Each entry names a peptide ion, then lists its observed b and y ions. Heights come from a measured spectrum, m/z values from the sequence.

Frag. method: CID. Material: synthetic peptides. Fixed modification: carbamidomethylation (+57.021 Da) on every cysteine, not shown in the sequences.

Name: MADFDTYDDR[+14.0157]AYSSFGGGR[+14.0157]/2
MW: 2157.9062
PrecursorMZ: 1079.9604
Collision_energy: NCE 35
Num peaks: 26
360.20 2 y4
507.27 2 y5
543.28 47 y10++
580.21 2 b5
594.30 5 y6
600.79 42 y11++
658.27 2 b11++
681.25 10 b6
739.80 2 b12++
790.36 100 y14++
844.32 13 b7
847.87 7 y15++
915.43 24 y9
921.41 92 y16++
928.88 2 b16++
957.39 2 b17++
959.35 5 b8
978.92 13 y17++
985.90 3 b18++
1014.44 3 y18++
1200.58 7 y11
1244.49 3 b10
1315.53 2 b11
1478.67 4 y13
1856.74 1 b16
1970.79 2 b18

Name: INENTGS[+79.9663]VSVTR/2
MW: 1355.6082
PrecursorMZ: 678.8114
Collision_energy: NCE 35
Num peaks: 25
228.13 21 b2
276.17 57 y2
357.18 24 b3
364.67 2 y6++
375.24 29 y3
393.18 4 y7++
443.71 1 y8++
462.27 87 y4
471.22 12 b4
500.73 4 y9++
561.34 100 y5
565.25 12 y10++
572.27 11 b5
622.27 25 y11++
629.29 39 b6
728.33 16 y6
785.36 52 y7
796.29 3 b7
886.40 25 y8
895.36 4 b8
982.39 8 b9
1000.45 22 y9
1081.46 3 b10
1129.49 12 y10
1182.50 4 b11

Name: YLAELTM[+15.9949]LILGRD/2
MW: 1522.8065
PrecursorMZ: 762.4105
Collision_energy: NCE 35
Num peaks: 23
277.15 3 b2
290.15 2 y2
347.17 36 y3
348.19 5 b3
460.25 36 y4
477.23 3 b4
524.30 1 y9++
573.34 9 y5
590.32 6 b5
624.34 2 y11++
686.42 9 y6
691.37 3 b6
695.89 100 b12++
833.45 5 y7
838.40 4 b7
934.50 15 y8
951.49 9 b8
1047.59 9 y9
1064.57 34 b9
1176.63 6 y10
1177.65 46 b10
1234.68 4 b11
1247.67 9 y11

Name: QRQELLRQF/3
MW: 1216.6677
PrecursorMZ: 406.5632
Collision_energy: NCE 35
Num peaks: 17
166.09 26 y1
271.64 15 b4++
282.17 10 y4++
285.17 5 b2
294.14 5 y2
328.18 49 b5++
338.71 13 y5++
384.72 15 b6++
450.25 51 y3
462.77 10 b7++
467.26 5 y7++
526.80 49 b8++
542.27 26 b4
545.31 5 y8++
563.33 100 y4
655.35 10 b5
676.41 10 y5

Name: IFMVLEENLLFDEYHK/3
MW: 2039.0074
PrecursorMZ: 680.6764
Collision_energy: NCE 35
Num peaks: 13
261.16 7 b2
392.20 3 b3
491.27 3 b4
576.28 1 y4
589.80 6 y9++
604.35 2 b5
654.32 3 y10++
718.84 11 y11++
775.38 29 y12++
824.91 25 y13++
838.37 1 y6
890.43 100 y14++
963.97 12 y15++

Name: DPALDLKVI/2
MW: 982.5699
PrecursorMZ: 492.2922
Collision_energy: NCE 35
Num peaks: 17
213.09 13 b2
231.17 24 y2
284.12 58 b3
359.27 13 y3
377.21 13 b7++
386.25 7 y7++
397.21 52 b4
426.74 39 b8++
434.78 21 y8++
472.35 26 y4
512.24 20 b5
587.38 96 y5
625.32 31 b6
700.46 44 y6
753.41 53 b7
771.50 19 y7
852.48 100 b8